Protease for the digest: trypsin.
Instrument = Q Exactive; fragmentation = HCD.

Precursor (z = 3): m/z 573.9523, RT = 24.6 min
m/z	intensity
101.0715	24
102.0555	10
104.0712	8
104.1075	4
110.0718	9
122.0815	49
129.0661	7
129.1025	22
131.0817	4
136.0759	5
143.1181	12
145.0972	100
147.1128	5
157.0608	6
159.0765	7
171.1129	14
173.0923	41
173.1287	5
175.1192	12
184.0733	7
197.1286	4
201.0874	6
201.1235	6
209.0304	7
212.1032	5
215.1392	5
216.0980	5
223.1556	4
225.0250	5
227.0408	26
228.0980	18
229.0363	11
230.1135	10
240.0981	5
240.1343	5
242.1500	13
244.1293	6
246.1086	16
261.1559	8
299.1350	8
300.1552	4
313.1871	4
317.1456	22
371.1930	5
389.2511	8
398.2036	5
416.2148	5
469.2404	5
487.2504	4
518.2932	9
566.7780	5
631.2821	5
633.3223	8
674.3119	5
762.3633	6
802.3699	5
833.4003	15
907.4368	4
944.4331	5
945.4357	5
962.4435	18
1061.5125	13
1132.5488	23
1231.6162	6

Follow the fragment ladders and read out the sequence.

Neutral mass 1718.835 Da (precursor m/z 573.9523, 3+).

In the y series, reading runs from the C-terminus and begins at water plus a proton (19.018):
y1 147.1128: +128.0950 = K
y2 261.1559: +114.0431 = N
y3 389.2511: +128.0952 = K
y4 518.2932: +129.0421 = E
y5 633.3223: +115.0291 = D
y6 762.3633: +129.0410 = E
y7 833.4003: +71.0370 = A
y8 962.4435: +129.0432 = E
y9 1061.5125: +99.0690 = V
y10 1132.5488: +71.0363 = A
y11 1231.6162: +99.0674 = V
Taking the last y ion from MH+ leaves 488.23 = a gap, not read here

Putting the steps together: <488.23>VAVEAEDEKNK. This is not a full sequence.

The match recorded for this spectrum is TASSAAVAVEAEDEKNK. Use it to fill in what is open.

488.23 = TASSAA (calculated 488.223)
Peptide mass: 1718.832 Da (calculated).

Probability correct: 0.99
Assignments: {"102.0555": "immonium E", "129.1025": "y1-18", "131.0817": "y2(2+)", "145.0972": "a2", "147.1128": "y1", "173.0923": "b2", "212.1032": "int. SAA-18", "228.0980": "int. ASS-18", "230.1135": "int. SAA", "242.1500": "int. AAV", "244.1293": "y2-17", "246.1086": "int. ASS", "261.1559": "y2", "300.1552": "int. AVE", "313.1871": "int. AAVA", "317.1456": "int. ASSA", "371.1930": "int. AVEA", "389.2511": "y3", "518.2932": "y4", "566.7780": "y10(2+)", "633.3223": "y5", "762.3633": "y6", "833.4003": "y7", "944.4331": "y8-18", "945.4357": "y8-18 13C", "962.4435": "y8", "1061.5125": "y9", "1132.5488": "y10", "1231.6162": "y11"}